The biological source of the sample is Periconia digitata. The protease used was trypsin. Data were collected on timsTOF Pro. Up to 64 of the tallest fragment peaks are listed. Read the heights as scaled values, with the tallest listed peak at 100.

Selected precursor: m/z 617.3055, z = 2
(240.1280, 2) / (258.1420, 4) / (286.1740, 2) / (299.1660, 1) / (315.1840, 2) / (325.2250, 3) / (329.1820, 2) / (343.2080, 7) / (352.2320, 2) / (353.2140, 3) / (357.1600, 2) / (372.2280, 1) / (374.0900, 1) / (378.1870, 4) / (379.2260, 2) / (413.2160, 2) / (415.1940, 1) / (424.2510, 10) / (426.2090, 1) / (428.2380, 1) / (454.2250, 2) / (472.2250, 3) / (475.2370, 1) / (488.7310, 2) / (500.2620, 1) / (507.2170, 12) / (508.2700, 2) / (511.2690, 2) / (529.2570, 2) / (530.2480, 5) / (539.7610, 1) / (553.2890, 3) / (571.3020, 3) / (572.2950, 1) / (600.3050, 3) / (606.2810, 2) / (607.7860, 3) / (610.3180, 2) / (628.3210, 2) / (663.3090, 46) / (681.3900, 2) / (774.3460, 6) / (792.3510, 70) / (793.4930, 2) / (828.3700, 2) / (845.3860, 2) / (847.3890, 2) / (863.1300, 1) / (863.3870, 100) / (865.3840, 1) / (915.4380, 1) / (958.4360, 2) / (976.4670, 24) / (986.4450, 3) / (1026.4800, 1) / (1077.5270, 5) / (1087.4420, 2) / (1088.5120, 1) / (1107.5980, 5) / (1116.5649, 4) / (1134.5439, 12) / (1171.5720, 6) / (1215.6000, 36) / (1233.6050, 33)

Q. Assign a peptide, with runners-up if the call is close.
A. VGTLAEGVEC[Carbamidomethyl]AK - 99%

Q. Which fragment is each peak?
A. 240.1280 -> b3-H2O; 258.1420 -> b3; 286.1740 -> int. TLA; 353.2140 -> b4-H2O; 424.2510 -> b5-H2O; 488.7310 -> y9++; 507.2170 -> y4; 530.2480 -> y10-H2O++; 553.2890 -> b6-H2O; 571.3020 -> b6; 606.2810 -> y5; 610.3180 -> b7-H2O; 628.3210 -> b7; 663.3090 -> y6; 774.3460 -> y7-H2O; 792.3510 -> y7; 845.3860 -> y8-H2O; 863.3870 -> y8; 976.4670 -> y9; 1077.5270 -> y10; 1134.5439 -> y11; 1233.6050 -> prec

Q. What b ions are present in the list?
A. b3, b6 and b7.

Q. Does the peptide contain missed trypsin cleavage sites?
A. No.